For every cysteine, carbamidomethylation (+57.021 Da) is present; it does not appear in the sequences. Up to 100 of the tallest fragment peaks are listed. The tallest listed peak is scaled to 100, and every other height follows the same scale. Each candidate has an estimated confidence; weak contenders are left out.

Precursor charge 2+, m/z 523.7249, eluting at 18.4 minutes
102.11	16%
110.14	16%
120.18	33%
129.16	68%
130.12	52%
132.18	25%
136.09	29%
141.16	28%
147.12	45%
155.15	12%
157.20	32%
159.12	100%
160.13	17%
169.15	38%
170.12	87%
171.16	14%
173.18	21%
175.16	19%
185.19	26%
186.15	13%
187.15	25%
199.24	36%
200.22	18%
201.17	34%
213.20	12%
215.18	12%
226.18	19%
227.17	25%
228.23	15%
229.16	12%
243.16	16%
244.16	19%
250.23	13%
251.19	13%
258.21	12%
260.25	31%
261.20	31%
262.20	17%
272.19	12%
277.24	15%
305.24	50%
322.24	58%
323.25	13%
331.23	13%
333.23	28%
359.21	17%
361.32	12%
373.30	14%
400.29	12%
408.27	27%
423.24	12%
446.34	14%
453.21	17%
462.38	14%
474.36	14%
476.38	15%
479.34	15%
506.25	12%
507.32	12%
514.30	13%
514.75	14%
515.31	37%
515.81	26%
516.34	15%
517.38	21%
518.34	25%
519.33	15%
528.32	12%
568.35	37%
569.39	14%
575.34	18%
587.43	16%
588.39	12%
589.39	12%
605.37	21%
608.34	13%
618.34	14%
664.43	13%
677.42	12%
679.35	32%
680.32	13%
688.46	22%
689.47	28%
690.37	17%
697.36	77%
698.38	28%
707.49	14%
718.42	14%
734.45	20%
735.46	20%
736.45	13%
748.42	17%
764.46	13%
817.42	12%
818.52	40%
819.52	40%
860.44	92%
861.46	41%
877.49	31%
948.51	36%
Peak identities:
147.12	y1 +K
261.20	y2 +N
408.27	y3 +F
568.35	y4 +C
697.36	y5 +E
860.44	y6 +Y
479.34	b3 +WYE
129.16	y1-18
243.16	y2-18
244.16	y2-17
322.24	a2
514.75	precursor-18(2+)
120.18	immonium F
136.09	immonium Y
569.39	y4+i
698.38	y5+i
861.46	y6+i
Interpretation: WYECFNK (prob. 99%)
PTMs: only the fixed ones
Molecular formula: C49H63N11O13S
Theoretical neutral mass: 1045.4328 Da
Share of listed intensity explained: 27%
Neutral mass: 1045.435 Da
Stretches of unproven order: none

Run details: The material is from Nitrosopumilus maritimus SCM1. Recorded for this sample: strain: SCM1; material: whole cells; medium: trace metal clean medium with 1 mM ammonia. The enzyme used for digestion was trypsin. Which instrument? Orbitrap Fusion. Expect fragment mass errors of up to 0.5 m/z.